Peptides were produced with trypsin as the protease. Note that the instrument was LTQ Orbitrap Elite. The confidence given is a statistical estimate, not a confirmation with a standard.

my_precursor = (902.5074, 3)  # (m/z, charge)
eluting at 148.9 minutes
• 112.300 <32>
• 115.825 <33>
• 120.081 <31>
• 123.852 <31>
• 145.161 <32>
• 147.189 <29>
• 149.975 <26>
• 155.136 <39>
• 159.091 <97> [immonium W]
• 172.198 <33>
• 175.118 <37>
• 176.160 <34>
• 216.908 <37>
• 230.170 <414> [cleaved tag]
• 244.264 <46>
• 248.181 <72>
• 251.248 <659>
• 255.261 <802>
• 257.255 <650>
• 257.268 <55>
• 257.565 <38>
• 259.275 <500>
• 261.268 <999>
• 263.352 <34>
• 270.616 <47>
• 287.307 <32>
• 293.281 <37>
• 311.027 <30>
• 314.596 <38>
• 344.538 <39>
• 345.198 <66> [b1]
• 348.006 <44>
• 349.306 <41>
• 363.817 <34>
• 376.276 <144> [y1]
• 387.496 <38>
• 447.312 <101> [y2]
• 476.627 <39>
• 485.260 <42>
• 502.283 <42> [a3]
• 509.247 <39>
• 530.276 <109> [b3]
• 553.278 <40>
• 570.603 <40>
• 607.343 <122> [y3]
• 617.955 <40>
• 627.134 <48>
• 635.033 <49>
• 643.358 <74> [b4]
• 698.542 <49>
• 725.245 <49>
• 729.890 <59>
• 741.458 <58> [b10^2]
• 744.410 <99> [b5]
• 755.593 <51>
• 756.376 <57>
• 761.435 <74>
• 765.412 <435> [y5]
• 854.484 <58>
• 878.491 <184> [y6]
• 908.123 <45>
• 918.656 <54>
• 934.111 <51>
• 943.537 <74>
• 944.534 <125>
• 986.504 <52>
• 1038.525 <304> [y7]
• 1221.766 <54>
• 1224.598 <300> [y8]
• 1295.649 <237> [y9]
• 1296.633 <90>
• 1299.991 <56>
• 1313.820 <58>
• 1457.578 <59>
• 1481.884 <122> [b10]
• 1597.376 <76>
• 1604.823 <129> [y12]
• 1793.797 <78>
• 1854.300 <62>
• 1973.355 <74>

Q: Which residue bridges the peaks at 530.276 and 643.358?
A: The spacing of 113.082 matches leucine or isoleucine (L/I), whose residue mass is 113.084.

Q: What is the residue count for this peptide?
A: 18 residues in total.

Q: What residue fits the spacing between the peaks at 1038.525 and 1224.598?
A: It works out to 186.073, which fits tryptophan (W) (residue mass 186.079).

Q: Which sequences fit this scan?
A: [+229.1629]-DGQITK[+229.1629]PIVAWC[+57.0215]IGTC[+57.0215]AK[+229.1629] (very strong, 99%)

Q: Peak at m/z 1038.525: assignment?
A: That's y7 at m/z 1038.525, in other words the last 7 residues (CIGTCAK), charge 1+.

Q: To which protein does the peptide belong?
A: ATP-citrate synthase (MGAL_10B008351, A0A8B6DV70), residues 719 to 736.